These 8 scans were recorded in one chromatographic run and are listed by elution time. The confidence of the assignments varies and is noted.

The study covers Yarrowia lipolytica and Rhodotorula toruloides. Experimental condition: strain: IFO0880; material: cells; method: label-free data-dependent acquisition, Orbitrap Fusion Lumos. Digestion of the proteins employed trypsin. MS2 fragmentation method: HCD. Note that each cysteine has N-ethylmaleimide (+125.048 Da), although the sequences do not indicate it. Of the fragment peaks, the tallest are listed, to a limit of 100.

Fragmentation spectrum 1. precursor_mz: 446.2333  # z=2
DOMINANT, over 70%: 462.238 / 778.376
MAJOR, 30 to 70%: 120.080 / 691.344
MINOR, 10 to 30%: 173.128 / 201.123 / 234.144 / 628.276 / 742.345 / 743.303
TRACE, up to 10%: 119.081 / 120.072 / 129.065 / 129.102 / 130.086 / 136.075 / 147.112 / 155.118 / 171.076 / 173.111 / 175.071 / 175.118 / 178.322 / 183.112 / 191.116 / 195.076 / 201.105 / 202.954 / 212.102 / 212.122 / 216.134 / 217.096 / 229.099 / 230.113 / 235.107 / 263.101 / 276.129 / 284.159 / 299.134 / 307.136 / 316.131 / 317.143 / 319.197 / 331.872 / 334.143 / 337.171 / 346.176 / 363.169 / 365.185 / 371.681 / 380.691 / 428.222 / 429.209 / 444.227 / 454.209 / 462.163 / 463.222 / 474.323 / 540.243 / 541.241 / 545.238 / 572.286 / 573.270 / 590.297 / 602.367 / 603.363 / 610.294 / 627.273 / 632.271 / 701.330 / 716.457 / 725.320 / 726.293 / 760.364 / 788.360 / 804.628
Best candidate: no peptide assigned

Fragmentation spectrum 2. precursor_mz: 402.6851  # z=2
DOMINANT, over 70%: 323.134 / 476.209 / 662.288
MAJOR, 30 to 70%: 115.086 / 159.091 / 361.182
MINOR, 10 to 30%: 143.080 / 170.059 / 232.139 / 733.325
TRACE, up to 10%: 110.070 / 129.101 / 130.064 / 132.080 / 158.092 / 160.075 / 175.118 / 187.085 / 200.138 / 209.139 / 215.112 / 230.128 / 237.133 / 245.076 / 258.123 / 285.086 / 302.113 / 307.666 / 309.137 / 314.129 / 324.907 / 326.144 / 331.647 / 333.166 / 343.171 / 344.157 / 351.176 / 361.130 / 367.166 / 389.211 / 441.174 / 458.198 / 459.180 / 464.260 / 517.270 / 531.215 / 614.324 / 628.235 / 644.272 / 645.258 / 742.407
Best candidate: AAWDEGR
Confidence: 98%
Explained peaks: 115.086 [a2] | 143.080 [b2] | 158.092 [y1-NH3] | 159.091 [imm(W)] | 175.118 [y1] | 215.112 [y2-NH3] | 230.128 [internal AW-CO] | 232.139 [y2] | 245.076 [internal DE] | 258.123 [internal AW] | 302.113 [internal WD] | 323.134 [y5-NH3^2] | 331.647 [y5^2] | 343.171 [y3-H2O] | 344.157 [y3-NH3] | 361.182 [y3] | 367.166 [y6^2] | 458.198 [y4-H2O] | 459.180 [y4-NH3] | 476.209 [y4] | 644.272 [y5-H2O] | 645.258 [y5-NH3] | 662.288 [y5] | 733.325 [y6]

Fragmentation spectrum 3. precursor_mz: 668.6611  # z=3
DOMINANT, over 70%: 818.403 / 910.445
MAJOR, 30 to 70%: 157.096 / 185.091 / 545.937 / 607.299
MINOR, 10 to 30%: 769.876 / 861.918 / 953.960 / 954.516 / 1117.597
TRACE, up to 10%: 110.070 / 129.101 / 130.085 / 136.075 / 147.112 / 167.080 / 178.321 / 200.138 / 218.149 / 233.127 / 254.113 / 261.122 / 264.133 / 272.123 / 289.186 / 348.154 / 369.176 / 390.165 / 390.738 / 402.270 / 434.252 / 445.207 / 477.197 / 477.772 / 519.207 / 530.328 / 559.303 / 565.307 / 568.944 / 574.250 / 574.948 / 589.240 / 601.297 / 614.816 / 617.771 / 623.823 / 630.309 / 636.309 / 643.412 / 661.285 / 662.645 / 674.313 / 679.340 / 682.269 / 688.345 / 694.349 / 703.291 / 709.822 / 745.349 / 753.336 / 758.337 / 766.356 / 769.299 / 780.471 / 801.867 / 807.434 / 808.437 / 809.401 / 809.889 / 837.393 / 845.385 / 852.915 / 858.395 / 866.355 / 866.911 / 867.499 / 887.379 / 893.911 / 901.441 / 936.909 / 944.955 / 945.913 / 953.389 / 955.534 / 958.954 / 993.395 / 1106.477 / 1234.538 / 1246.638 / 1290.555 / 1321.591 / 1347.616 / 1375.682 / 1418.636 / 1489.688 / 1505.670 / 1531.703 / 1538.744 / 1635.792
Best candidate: not identified

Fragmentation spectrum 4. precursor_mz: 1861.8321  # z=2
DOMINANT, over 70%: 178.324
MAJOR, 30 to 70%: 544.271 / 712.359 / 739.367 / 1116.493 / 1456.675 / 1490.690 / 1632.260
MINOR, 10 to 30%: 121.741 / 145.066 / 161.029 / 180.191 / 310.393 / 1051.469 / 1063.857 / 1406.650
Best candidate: (+42.01)-SDSQPADPAPSSSSTAPPLSNTEPATAGMDTPAPADGGK
Confidence: 60%
Runners-up: something else, probability 40%
Explained peaks: 544.271 [y6] | 712.359 [y8] | 1116.493 [y12] | 1406.650 [y30^2] | 1456.675 [y16] | 1490.690 [y32^2] | 1632.260 [y35^2]

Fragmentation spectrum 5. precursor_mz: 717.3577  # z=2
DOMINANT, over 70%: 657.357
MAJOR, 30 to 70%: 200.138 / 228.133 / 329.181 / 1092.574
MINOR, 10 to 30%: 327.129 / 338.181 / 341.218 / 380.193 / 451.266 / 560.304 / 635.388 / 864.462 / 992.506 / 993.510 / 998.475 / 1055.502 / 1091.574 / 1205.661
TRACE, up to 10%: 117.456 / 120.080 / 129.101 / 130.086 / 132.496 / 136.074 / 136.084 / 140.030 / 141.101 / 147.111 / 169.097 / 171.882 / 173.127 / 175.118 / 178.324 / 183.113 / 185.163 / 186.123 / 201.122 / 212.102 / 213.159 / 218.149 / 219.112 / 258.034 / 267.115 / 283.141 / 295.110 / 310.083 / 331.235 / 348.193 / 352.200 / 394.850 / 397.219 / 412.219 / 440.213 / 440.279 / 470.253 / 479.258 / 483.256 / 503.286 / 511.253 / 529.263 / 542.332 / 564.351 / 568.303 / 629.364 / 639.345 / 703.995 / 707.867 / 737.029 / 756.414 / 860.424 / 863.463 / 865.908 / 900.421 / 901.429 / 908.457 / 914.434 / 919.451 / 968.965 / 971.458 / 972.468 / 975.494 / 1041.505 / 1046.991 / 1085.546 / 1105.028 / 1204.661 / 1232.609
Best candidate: no reliable match

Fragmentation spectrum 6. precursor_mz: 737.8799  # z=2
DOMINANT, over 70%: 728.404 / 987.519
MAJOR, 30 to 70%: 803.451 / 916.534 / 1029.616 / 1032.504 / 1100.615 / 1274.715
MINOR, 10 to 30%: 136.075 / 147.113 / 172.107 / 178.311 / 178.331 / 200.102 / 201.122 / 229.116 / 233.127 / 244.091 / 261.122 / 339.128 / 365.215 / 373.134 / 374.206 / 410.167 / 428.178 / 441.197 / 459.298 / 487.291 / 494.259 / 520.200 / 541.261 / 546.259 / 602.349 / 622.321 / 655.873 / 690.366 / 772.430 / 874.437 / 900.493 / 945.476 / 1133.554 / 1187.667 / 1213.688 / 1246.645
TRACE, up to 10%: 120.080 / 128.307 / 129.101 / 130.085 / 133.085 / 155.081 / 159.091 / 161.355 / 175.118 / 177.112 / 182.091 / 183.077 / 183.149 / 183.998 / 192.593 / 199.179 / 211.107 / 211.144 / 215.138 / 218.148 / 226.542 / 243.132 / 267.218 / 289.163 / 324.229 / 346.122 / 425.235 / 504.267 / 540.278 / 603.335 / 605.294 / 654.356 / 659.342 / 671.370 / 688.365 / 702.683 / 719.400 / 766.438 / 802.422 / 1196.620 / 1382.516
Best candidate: EVLTSAWEAALER
Confidence: 90%
Explained peaks: 159.091 [imm(W)] | 175.118 [y1] | 201.122 [a2] | 211.107 [b2-H2O] | 229.116 [b2] | 425.235 [b4-H2O] | 688.365 [y6] | 874.437 [y7] | 945.476 [y8] | 1032.504 [y9] | 1133.554 [y10] | 1246.645 [y11]
Further peaks fit a co-eluting peptide: QASSALLLSVDELK/2 at m/z 737.41, with 147.113 [y1] | 200.102 [b2] | 504.267 [y4] | 603.335 [y5] | 671.370 [b7] | 690.366 [y6] | 803.451 [y7] | 916.534 [y8] | 1029.616 [y9] | 1274.715 [y12]

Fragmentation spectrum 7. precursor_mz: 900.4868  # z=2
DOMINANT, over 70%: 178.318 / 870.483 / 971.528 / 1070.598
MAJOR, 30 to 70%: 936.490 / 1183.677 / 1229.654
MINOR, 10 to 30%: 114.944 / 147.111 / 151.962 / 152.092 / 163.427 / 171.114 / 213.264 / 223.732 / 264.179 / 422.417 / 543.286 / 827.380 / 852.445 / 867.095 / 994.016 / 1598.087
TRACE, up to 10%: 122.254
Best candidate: LGMDSLIVTPISQAQAR
Confidence: 90%
Explained peaks: 171.114 [b2] | 870.483 [y8] | 971.528 [y9] | 1070.598 [y10] | 1183.677 [y11]

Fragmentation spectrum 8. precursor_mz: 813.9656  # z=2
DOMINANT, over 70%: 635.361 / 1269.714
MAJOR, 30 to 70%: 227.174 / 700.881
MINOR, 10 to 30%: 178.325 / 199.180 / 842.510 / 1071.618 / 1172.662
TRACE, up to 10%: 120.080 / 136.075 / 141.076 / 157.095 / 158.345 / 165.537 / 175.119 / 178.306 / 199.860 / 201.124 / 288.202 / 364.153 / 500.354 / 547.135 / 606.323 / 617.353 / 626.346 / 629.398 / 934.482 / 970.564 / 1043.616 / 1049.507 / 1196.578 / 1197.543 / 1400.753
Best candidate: not identified